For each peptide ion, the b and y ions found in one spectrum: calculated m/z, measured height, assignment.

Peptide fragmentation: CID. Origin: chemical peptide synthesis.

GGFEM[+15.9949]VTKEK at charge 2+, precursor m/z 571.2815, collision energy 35
* mz=262.119 int=130 b(3)
* mz=276.155 int=230 y(2)
* mz=302.687 int=20 y(5)(2+)
* mz=376.205 int=50 y(6)(2+)
* mz=391.161 int=170 b(4)
* mz=404.250 int=290 y(3)
* mz=433.707 int=30 b(8)(2+)
* mz=440.726 int=160 y(7)(2+)
* mz=498.229 int=60 b(9)(2+)
* mz=505.298 int=709 y(4)
* mz=514.260 int=999 y(8)(2+)
* mz=538.197 int=500 b(5)
* mz=542.771 int=450 y(9)(2+)
* mz=604.366 int=440 y(5)
* mz=637.265 int=190 b(6)
* mz=738.313 int=240 b(7)
* mz=751.402 int=470 y(6)
* mz=866.408 int=110 b(8)
* mz=880.444 int=220 y(7)
* mz=995.450 int=450 b(9)
* mz=1027.513 int=30 y(8)
* mz=1084.534 int=10 y(9)

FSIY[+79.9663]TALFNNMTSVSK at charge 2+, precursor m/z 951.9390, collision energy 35
* mz=333.213 int=40 y(3)
* mz=420.245 int=70 y(4)
* mz=440.713 int=20 y(8)(2+)
* mz=514.247 int=20 y(9)(2+)
* mz=521.293 int=110 y(5)
* mz=570.790 int=20 y(10)(2+)
* mz=591.221 int=170 b(4)
* mz=606.308 int=20 y(11)(2+)
* mz=652.333 int=80 y(6)
* mz=692.269 int=40 b(5)
* mz=763.306 int=150 b(6)
* mz=766.376 int=210 y(7)
* mz=778.347 int=50 y(13)(2+)
* mz=834.889 int=150 y(14)(2+)
* mz=876.390 int=330 b(7)
* mz=878.405 int=150 y(15)(2+)
* mz=880.419 int=749 y(8)
* mz=1023.459 int=260 b(8)
* mz=1027.488 int=999 y(9)
* mz=1137.502 int=100 b(9)
* mz=1140.572 int=539 y(10)
* mz=1211.609 int=310 y(11)
* mz=1251.545 int=30 b(10)
* mz=1312.657 int=280 y(12)
* mz=1382.585 int=80 b(11)
* mz=1483.633 int=50 b(12)
* mz=1555.686 int=110 y(13)
* mz=1570.665 int=30 b(13)
* mz=1668.770 int=10 y(14)
* mz=1669.733 int=70 b(14)
* mz=1756.765 int=40 b(15)

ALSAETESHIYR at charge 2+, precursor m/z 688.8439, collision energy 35
* mz=272.160 int=90 b(3)
* mz=338.182 int=320 y(2)
* mz=343.198 int=50 b(4)
* mz=402.704 int=20 y(6)(2+)
* mz=451.266 int=230 y(3)
* mz=453.227 int=50 y(7)(2+)
* mz=463.714 int=20 b(9)(2+)
* mz=472.240 int=90 b(5)
* mz=517.749 int=120 y(8)(2+)
* mz=520.256 int=40 b(10)(2+)
* mz=553.267 int=200 y(9)(2+)
* mz=573.288 int=50 b(6)
* mz=588.325 int=320 y(4)
* mz=596.783 int=999 y(10)(2+)
* mz=601.788 int=40 b(11)(2+)
* mz=653.325 int=200 y(11)(2+)
* mz=675.357 int=519 y(5)
* mz=702.330 int=30 b(7)
* mz=789.362 int=60 b(8)
* mz=804.400 int=270 y(6)
* mz=905.448 int=689 y(7)
* mz=926.421 int=110 b(9)
* mz=1034.490 int=350 y(8)
* mz=1039.505 int=230 b(10)
* mz=1105.527 int=120 y(9)
* mz=1192.559 int=280 y(10)
* mz=1202.569 int=130 b(11)

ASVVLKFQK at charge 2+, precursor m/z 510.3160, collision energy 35
* mz=147.113 int=20 y(1)
* mz=159.076 int=30 b(2)
* mz=258.145 int=180 b(3)
* mz=275.171 int=20 y(2)
* mz=332.213 int=20 y(5)(2+)
* mz=357.213 int=200 b(4)
* mz=373.234 int=30 b(7)(2+)
* mz=381.747 int=310 y(6)(2+)
* mz=422.240 int=410 y(3)
* mz=431.281 int=669 y(7)(2+)
* mz=437.263 int=30 b(8)(2+)
* mz=470.297 int=140 b(5)
* mz=474.797 int=440 y(8)(2+)
* mz=550.335 int=420 y(4)
* mz=598.392 int=40 b(6)
* mz=663.419 int=999 y(5)
* mz=745.461 int=170 b(7)
* mz=762.487 int=799 y(6)
* mz=861.556 int=130 y(7)
* mz=873.519 int=200 b(8)

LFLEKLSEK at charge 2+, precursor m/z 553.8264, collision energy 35
* mz=261.160 int=320 b(2)
* mz=276.155 int=20 y(2)
* mz=363.187 int=110 y(3)
* mz=374.244 int=60 b(3)
* mz=423.750 int=460 y(7)(2+)
* mz=476.271 int=150 y(4)
* mz=497.284 int=569 y(8)(2+)
* mz=503.286 int=60 b(4)
* mz=604.366 int=250 y(5)
* mz=631.381 int=20 b(5)
* mz=733.409 int=440 y(6)
* mz=744.465 int=80 b(6)
* mz=831.497 int=30 b(7)
* mz=846.493 int=999 y(7)
* mz=960.540 int=80 b(8)
* mz=993.562 int=60 y(8)

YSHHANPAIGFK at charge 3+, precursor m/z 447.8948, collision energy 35
* mz=147.113 int=40 y(1)
* mz=232.647 int=20 y(4)(2+)
* mz=251.103 int=130 b(2)
* mz=294.181 int=30 y(2)
* mz=298.632 int=100 b(5)(2+)
* mz=316.692 int=919 y(6)(2+)
* mz=351.203 int=260 y(3)
* mz=355.654 int=939 b(6)(2+)
* mz=373.713 int=60 y(7)(2+)
* mz=388.162 int=60 b(3)
* mz=404.180 int=290 b(7)(2+)
* mz=409.232 int=40 y(8)(2+)
* mz=439.699 int=599 b(8)(2+)
* mz=464.287 int=719 y(4)
* mz=477.761 int=250 y(9)(2+)
* mz=496.241 int=130 b(9)(2+)
* mz=525.220 int=150 b(4)
* mz=535.324 int=160 y(5)
* mz=546.291 int=769 y(10)(2+)
* mz=589.807 int=619 y(11)(2+)
* mz=596.258 int=120 b(5)
* mz=598.286 int=130 b(11)(2+)
* mz=632.377 int=999 y(6)
* mz=710.300 int=290 b(6)
* mz=746.420 int=70 y(7)
* mz=817.457 int=80 y(8)
* mz=878.390 int=30 b(8)
* mz=954.516 int=40 y(9)
* mz=1048.496 int=20 b(10)

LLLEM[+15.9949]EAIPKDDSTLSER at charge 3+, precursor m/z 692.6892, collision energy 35
* mz=227.175 int=50 b(2)
* mz=340.259 int=10 b(3)
* mz=391.194 int=20 y(3)
* mz=504.278 int=20 y(4)
* mz=525.757 int=20 y(9)(2+)
* mz=574.283 int=380 y(10)(2+)
* mz=605.325 int=20 y(5)
* mz=630.825 int=60 y(11)(2+)
* mz=666.344 int=20 y(12)(2+)
* mz=730.865 int=40 y(13)(2+)
* mz=804.383 int=140 y(14)(2+)
* mz=807.384 int=20 y(7)
* mz=816.417 int=60 b(7)
* mz=868.904 int=270 y(15)(2+)
* mz=922.411 int=30 y(8)
* mz=925.446 int=999 y(16)(2+)
* mz=929.501 int=120 b(8)
* mz=981.988 int=60 y(17)(2+)
* mz=1147.559 int=30 y(10)